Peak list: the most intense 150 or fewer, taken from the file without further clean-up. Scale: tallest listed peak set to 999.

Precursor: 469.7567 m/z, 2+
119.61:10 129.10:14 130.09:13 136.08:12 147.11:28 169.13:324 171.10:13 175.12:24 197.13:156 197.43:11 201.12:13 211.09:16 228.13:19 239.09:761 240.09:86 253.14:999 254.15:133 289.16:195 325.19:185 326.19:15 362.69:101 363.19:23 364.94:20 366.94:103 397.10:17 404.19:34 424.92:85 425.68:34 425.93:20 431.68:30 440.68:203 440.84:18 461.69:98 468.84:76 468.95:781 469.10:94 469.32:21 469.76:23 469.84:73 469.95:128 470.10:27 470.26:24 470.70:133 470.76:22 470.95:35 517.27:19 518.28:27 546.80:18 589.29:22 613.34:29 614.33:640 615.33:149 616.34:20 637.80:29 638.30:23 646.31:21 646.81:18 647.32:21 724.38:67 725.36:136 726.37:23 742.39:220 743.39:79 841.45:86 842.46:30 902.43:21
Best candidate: PVQPLN[+0.9840]NR
P(correct): 0.90
Close rivals: PVQPLNN[+0.9840]R (0.10)
The doubt is over which residue is modified.
Mass error: +0.8 ppm
Source protein: Carbonic anhydrase-related protein 10 (CA10, Q9NS85)
Residues: 288-295
Taxon: Homo sapiens
Neutral mass: 937.499 Da
Stretches of unproven order: none
Ions assigned (best match): 175.12 -> y1 +R, 289.16 -> y2 +N, 404.19 -> y3 +N[+0.9840], 517.27 -> y4 +L, 614.33 -> y5 +P, 742.39 -> y6 +Q, 841.45 -> y7 +V, 197.13 -> b2 +PV, 325.19 -> b3 +Q, 725.36 -> y6-NH3, 169.13 -> a2, 228.13 -> VQ internal, 615.33 -> y5 13C, 616.34 -> y5 13C2, 726.37 -> y6-NH3 13C, 743.39 -> y6 13C, 842.46 -> y7 13C

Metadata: The analysed material came from Homo sapiens. The digestion used trypsin. Dissociation method: HCD.